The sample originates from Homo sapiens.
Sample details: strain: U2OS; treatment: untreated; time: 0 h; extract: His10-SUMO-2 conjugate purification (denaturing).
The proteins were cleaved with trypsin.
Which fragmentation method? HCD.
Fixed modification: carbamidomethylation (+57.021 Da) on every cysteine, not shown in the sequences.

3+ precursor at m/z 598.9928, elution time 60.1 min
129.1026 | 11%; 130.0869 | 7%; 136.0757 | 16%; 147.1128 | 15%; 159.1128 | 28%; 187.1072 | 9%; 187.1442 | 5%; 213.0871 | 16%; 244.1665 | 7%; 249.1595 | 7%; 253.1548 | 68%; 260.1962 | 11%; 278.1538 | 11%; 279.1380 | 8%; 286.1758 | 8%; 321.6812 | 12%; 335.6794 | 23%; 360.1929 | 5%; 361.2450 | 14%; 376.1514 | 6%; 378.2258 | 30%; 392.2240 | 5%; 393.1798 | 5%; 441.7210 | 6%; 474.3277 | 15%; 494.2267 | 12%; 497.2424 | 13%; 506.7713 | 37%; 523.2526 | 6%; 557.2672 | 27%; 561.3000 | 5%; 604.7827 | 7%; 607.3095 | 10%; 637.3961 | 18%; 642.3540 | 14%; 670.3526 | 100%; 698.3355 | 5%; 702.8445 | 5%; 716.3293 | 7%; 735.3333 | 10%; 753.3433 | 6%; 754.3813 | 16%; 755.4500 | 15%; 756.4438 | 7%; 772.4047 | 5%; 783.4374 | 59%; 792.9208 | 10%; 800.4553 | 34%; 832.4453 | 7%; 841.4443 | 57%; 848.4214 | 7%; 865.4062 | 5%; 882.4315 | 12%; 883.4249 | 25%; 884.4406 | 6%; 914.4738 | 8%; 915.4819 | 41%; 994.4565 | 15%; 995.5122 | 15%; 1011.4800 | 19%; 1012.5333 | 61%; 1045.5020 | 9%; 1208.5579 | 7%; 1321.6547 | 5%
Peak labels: y1-H2O 129.1026 | y1-NH3 130.0869 | imm Y 136.0757 | y1 147.1128 | int(PD) 213.0871 | y2 260.1962 | b6++ 335.6794 | y3 361.2450 | int(PDY) 376.1514 | b7++ 392.2240 | y4 474.3277 | y8++ 506.7713 | int(PSRSE) 557.2672 | y14+++ 561.3000 | y5 637.3961 | a6 642.3540 | b6 670.3526 | int(PDYYLT) 753.3433 | b7 783.4374 | y13++ 792.9208 | y6 800.4553 | y14-H2O++ 832.4453 | y14++ 841.4443 | y7 915.4819 | b9 995.5122 | y8 1012.5333 | b11 1321.6547
Assignment: LPSRSELPDYYLTIK
Estimated probability: 99%
PTMs: none; Elemental formula: C83H131N19O25; Calculated mass: 1793.9564 Da; Precursor error: +0.1 ppm; Source protein: Protein polybromo-1 (PBRM1, Q86U86); Protein positions: 687-701; Organism: Homo sapiens; Neutral mass: 1793.957 Da